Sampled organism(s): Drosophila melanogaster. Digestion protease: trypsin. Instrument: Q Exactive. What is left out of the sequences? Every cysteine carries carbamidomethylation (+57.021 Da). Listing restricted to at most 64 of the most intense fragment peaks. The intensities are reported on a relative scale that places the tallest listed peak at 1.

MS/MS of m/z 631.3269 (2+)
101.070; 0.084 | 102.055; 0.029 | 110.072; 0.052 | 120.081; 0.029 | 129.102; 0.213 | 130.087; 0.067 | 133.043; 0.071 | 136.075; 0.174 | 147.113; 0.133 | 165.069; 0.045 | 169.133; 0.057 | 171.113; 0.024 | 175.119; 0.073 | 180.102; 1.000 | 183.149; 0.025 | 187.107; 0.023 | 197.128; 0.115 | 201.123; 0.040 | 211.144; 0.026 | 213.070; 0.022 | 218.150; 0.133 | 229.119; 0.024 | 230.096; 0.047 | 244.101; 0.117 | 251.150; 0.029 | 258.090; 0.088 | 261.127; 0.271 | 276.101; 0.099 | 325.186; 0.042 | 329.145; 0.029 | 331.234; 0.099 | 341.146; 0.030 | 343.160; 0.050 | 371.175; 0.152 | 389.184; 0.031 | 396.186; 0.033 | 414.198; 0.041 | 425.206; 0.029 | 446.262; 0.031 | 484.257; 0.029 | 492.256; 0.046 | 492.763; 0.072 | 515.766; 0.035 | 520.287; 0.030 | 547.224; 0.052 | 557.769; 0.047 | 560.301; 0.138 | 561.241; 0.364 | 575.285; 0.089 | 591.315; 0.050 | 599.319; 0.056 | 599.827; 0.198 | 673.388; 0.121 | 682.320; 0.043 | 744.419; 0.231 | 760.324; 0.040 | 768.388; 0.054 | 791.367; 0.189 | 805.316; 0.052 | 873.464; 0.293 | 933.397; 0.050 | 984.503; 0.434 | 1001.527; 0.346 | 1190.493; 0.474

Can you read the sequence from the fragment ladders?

Precursor neutral mass is 1260.639 Da (m/z 631.3269, charge state 2+).

y ladder as read from the C-terminus, with water plus a proton (19.018) as the base:
y1 147.113: +128.095 = K
y2 218.150: +71.037 = A
y3 331.234: +113.084 = L/I
y4 446.262: +115.028 = D
y5 560.301: +114.039 = N
y6 673.388: +113.087 = L/I
y7 744.419: +71.031 = A
y8 873.464: +129.045 = E
y9 1001.527: +128.063 = Q
From the last y ion to the intact peptide (MH+): 260.12 = a gap (could be L/I + M(+15.99), or P + Y, in either order)

Beginning at a proton (1.007), read the b ions from the N-terminus:
b2 261.127: +260.120 = a gap (could be L/I + M(+15.99), or P + Y, in either order)
b3 389.184: +128.057 = Q

Result: <260.120>QEALNDLAK, incomplete where a mass is shown. L = Leu or Ile.

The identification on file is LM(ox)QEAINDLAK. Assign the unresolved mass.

260.120: LM(ox), 260.119 by calculation
The peptide's calculated mass is 1260.638 Da.

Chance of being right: 99%
Peak identities:
984.503  y9-NH3
1001.527  y9
873.464  y8
261.127  b2
744.419  y7
129.102  y1-H2O
371.175  b3-H2O
560.301  y5
147.113  y1
218.150  y2
673.388  y6
197.128  b2-CH4SO
331.234  y3
101.070  immonium Q
130.087  y1-NH3
343.160  internal-IND
492.256  y9-H2O 2+
325.186  b3-CH4SO
414.198  internal-AIND
201.123  y2-NH3
446.262  y4
389.184  b3
102.055  immonium E
329.145  internal-QEA